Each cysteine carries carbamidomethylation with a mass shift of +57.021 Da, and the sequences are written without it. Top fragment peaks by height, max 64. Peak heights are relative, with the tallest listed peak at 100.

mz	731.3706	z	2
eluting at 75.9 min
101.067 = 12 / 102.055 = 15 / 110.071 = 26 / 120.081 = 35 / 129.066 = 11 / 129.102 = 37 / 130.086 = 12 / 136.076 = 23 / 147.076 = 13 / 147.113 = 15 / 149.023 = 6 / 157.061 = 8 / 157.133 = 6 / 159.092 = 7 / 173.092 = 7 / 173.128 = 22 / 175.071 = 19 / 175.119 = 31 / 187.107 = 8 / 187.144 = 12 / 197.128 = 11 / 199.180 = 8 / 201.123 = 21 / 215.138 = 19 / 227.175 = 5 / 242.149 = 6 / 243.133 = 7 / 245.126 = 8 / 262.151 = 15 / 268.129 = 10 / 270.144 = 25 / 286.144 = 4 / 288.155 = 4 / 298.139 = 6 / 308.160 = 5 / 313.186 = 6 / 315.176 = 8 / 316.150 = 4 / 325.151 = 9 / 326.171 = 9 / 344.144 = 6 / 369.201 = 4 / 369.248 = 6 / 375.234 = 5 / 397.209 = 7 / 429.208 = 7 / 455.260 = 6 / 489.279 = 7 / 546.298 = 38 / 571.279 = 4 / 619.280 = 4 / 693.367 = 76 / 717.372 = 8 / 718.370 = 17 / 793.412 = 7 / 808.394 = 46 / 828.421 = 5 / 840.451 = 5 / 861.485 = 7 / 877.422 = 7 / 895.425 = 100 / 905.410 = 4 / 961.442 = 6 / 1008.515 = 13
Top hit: DVELIM(ox)QQAGVSR
Probability: 65%
Peak identities:
101.067 = 12 unknown / 102.055 = 15 immonium E / 110.071 = 26 unknown / 120.081 = 35 unknown / 129.066 = 11 unknown / 129.102 = 37 unknown / 130.086 = 12 unknown / 136.076 = 23 unknown / 147.076 = 13 unknown / 147.113 = 15 unknown / 149.023 = 6 unknown / 157.061 = 8 unknown / 157.133 = 6 unknown / 159.092 = 7 unknown / 173.092 = 7 unknown / 173.128 = 22 unknown / 175.071 = 19 unknown / 175.119 = 31 y1 / 187.107 = 8 a2 / 187.144 = 12 unknown / 197.128 = 11 unknown / 199.180 = 8 unknown / 201.123 = 21 unknown / 215.138 = 19 unknown / 227.175 = 5 unknown / 242.149 = 6 unknown / 243.133 = 7 unknown / 245.126 = 8 y2-NH3 / 262.151 = 15 y2 / 268.129 = 10 unknown / 270.144 = 25 unknown / 286.144 = 4 unknown / 288.155 = 4 unknown / 298.139 = 6 unknown / 308.160 = 5 unknown / 313.186 = 6 unknown / 315.176 = 8 unknown / 316.150 = 4 a3 / 325.151 = 9 unknown / 326.171 = 9 unknown / 344.144 = 6 b3 / 369.201 = 4 unknown / 369.248 = 6 unknown / 375.234 = 5 unknown / 397.209 = 7 unknown / 429.208 = 7 unknown / 455.260 = 6 unknown / 489.279 = 7 y5 / 546.298 = 38 unknown / 571.279 = 4 unknown / 619.280 = 4 unknown / 693.367 = 76 unknown / 717.372 = 8 unknown / 718.370 = 17 unknown / 793.412 = 7 unknown / 808.394 = 46 unknown / 828.421 = 5 unknown / 840.451 = 5 unknown / 861.485 = 7 unknown / 877.422 = 7 unknown / 895.425 = 100 unknown / 905.410 = 4 unknown / 961.442 = 6 unknown / 1008.515 = 13 unknown

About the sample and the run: Species of origin: Schistosoma mansoni. Sample details: material: male posterior third (back end); time: adult, 45 days after mouse infection; sex: male. Proteins were digested with trypsin.